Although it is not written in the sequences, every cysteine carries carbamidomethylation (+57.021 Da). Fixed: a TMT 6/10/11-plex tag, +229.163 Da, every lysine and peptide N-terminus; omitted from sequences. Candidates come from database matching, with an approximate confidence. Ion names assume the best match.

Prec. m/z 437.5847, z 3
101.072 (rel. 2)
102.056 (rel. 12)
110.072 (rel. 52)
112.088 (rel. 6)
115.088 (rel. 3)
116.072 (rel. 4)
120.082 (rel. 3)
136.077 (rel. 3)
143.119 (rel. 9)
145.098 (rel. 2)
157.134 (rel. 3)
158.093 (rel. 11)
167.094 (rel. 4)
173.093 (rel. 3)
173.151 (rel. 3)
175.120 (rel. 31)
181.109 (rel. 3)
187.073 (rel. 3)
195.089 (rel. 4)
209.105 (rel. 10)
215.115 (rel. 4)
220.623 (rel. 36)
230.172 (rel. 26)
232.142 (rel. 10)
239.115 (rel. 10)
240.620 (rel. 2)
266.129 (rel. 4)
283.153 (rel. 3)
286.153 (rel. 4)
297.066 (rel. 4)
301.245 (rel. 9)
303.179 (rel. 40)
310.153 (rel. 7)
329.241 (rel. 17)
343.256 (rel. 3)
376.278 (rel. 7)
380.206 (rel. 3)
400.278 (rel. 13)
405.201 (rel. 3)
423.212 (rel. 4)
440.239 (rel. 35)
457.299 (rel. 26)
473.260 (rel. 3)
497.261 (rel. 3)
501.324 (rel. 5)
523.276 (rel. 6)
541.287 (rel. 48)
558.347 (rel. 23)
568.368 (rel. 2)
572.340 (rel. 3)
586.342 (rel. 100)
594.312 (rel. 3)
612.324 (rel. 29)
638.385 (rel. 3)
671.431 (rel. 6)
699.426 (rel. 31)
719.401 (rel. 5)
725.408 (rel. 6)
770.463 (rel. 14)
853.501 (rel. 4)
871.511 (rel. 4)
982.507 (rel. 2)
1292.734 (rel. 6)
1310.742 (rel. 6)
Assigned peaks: imm(E) 102.056 | imm(H) 110.072 | imm(R-NH3) 112.088 | int AT-CO 145.098 | y1-NH3 158.093 | int AT 173.093 | y1 175.120 | int HA-CO 181.109 | int GE 187.073 | int HA 209.105 | y2-NH3 215.115 | y4^2 220.623 | cleaved tag 230.172 | y2 232.142 | int TH 239.115 | y3-NH3 286.153 | a1 301.245 | y3 303.179 | int ATH 310.153 | b1 329.241 | b2 400.278 | y4-NH3 423.212 | y4 440.239 | b3 457.299 | y5-H2O 523.276 | y5 541.287 | a4 558.347 | b4 586.342 | y6-H2O 594.312 | y6 612.324 | a5 671.431 | b5 699.426 | y7 725.408 | b6 770.463 | b7-H2O 853.501 | b7 871.511 | y10 982.507 | parent 1310.742
Best candidate: VAGELATHAGR - 99%
Molecular formula: C53[13C]4H96N17[15N]O17 | Mass error: +1.3 ppm | Share of listed intensity explained: 87% | Cleavages seen: 10 of 10 | From protein: Metalloprotease TldD (tldD, Q0KCK6) | Order not shown by the fragments: none

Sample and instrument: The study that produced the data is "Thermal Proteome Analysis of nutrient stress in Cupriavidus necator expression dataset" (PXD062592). Sample from Cupriavidus necator H16. The sample: strain: H16; material: cells. The protein sample was treated with trypsin for digestion. Instrument used: Q Exactive. Processing: isotope clusters collapsed and converted to charge 1; other peaks left as measured.